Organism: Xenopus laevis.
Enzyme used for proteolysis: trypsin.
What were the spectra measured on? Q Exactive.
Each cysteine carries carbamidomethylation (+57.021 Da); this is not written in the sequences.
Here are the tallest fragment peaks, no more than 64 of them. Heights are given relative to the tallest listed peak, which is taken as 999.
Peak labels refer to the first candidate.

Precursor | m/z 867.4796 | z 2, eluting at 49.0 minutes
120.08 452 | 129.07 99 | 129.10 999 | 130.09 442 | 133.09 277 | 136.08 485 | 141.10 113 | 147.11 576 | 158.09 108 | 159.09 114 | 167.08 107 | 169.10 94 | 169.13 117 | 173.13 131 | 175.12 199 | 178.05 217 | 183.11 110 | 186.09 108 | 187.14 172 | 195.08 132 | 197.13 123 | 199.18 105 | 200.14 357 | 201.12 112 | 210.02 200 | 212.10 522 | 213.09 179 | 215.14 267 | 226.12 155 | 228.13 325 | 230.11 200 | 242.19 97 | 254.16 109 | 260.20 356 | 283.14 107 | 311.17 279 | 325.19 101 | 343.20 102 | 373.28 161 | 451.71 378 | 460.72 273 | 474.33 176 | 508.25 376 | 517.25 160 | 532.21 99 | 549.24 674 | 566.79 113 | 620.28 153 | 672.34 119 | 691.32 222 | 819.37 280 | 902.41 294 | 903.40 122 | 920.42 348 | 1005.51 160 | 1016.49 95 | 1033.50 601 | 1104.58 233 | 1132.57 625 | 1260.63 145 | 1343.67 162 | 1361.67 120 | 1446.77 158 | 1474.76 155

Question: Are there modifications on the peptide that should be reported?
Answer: Nope.

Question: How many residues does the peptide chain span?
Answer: 15 amino acid residues.

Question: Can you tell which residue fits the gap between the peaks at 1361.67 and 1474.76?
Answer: Delta = 113.09; match: leucine or isoleucine (L/I) (residue mass 113.08).

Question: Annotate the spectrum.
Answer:
147.11  y1 +K
260.20  y2 +I
373.28  y3 +L
474.33  y4 +T
549.24  b4
620.28  b5 +A
691.32  b6 +A
819.37  b7 +Q
920.42  b8 +T
460.72  b8++
1033.50  b9 +L
517.25  b9++
1132.57  b10 +V
566.79  b10++
1260.63  b11 +Q
1361.67  b12 +T
1474.76  b13 +L
129.10  y1-H2O
130.09  y1-NH3
242.19  y2-H2O
532.21  b4-NH3
902.41  b8-H2O
451.71  b8-H2O++
1016.49  b9-NH3
508.25  b9-H2O++
1343.67  b12-H2O
672.34  b12-H2O++
1005.51  a9
1104.58  a10
1446.77  a13
187.14  TL-CO internal
197.13  TL-H2O internal
200.14  VQ-CO internal
212.10  QT-H2O internal
215.14  TL internal
228.13  VQ internal
230.11  QT internal
325.19  QTL-H2O internal
343.20  QTL internal
136.08  imm. Y

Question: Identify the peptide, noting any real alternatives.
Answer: RNYDAAQTLVQTLIK
Estimated confidence: almost certain, 99%

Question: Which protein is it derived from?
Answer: Piwi-like protein 1 (XELAEV_18014073mg, A0A974DSV2), residues 514 to 528.

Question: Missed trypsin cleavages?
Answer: 1 left uncut: after R1.

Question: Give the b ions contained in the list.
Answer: b4, b5, b6, b7, b8, b9, b10, b11, b12 and b13.

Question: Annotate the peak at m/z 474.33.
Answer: The peak at m/z 474.33 belongs to y4, i.e. the last 4 residues (TLIK), charge 1+.